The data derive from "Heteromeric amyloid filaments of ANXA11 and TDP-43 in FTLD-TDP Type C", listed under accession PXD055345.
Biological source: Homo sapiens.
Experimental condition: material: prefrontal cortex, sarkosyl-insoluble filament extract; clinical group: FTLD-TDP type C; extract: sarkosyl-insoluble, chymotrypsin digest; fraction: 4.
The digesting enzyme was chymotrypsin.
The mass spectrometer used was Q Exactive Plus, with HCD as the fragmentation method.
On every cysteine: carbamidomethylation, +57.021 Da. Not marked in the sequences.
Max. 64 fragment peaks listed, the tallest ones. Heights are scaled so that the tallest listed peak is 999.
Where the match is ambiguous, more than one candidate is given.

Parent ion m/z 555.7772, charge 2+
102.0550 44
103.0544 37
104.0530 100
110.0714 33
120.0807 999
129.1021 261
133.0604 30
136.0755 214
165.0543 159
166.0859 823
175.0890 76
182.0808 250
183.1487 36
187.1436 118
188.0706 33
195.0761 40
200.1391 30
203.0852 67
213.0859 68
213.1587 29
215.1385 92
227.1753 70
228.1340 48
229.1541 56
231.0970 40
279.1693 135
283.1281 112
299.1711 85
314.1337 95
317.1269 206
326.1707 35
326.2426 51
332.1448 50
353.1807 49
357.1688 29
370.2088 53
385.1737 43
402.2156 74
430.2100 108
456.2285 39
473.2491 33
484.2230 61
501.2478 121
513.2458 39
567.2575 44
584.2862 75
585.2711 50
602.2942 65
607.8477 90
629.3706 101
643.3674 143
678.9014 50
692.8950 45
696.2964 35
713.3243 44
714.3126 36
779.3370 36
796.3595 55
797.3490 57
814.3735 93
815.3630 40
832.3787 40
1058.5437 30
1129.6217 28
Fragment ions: 102.06 [Imm-E]; 104.05 [Imm-M]; 120.08 [Imm-F]; 166.09 [y1]; 175.09 [a2]; 187.14 [int(TL-CO)]; 200.14 [int(NL-CO)]; 203.09 [b2]; 213.09 [int(TE-H2O)]; 215.14 [int(TL)]; 228.13 [int(NL)]; 231.10 [int(TE)]; 279.17 [y2]; 299.17 [int(ANL)]; 314.13 [int(TET-H2O)]; 317.13 [b3]; 332.14 [int(TET)]; 370.21 [int(ANLA)]; 402.22 [a4]; 430.21 [b4]; 473.25 [a5]; 484.22 [b5-NH3]; 501.25 [b5]; 584.29 [b6-H2O]; 585.27 [b6-NH3]; 602.29 [b6]; 713.32 [b7-H2O]; 714.31 [b7-NH3]; 814.37 [b8-H2O]; 815.36 [b8-NH3]; 832.38 [b8]
Interpretation: MANLATETLF
Conf.: very strong
Formula: C49H79N11O16S
Calculated monoisotopic mass: 1109.5427 Da
Backbone bonds with an ion: 7 of 9
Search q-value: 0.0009
Source protein: Transmembrane protein 135 (TMEM135, Q86UB9)
Organism: Homo sapiens
Observed mass: 1109.540 Da
Residues the ladder does not order: M1-A2, E7-T8